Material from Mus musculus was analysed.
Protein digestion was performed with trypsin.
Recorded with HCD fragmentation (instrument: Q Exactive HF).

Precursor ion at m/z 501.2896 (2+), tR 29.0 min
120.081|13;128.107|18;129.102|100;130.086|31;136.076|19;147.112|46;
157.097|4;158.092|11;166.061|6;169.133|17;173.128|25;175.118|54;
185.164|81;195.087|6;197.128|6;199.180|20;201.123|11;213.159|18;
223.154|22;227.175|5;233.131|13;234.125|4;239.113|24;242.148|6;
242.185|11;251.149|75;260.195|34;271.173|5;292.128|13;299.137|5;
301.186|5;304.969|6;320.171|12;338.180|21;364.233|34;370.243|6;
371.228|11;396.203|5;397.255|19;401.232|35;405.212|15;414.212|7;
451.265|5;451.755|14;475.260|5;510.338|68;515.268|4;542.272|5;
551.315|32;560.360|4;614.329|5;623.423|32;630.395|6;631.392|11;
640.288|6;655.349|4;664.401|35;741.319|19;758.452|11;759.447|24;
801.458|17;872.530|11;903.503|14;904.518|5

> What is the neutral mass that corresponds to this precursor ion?
That works out to 1000.565 Da: (m/z − 1.00728) × 2.

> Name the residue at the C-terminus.
Lysine (K)

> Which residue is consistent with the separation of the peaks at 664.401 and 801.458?
The residue mass of histidine (H) is 137.059, which matches the gap of 137.057.

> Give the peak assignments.
147.112: y1; 260.195: y2; 551.315: y4; 664.401: y5; 801.458: y6; 401.232: y6(2+); 451.755: y7(2+); 201.123: b2; 338.180: b3; 451.265: b4; 614.329: b5; 129.102: y1-H2O; 130.086: y1-NH3; 242.185: y2-H2O; 370.243: y3-H2O; 371.228: y3-NH3; 320.171: b3-H2O; 173.128: a2; 405.212: int. LYQ; 414.212: int. HLY; 542.272: int. HLYQ; 136.076: immonium Y

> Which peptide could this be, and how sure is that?
VTHLYQLK
How sure: 0.99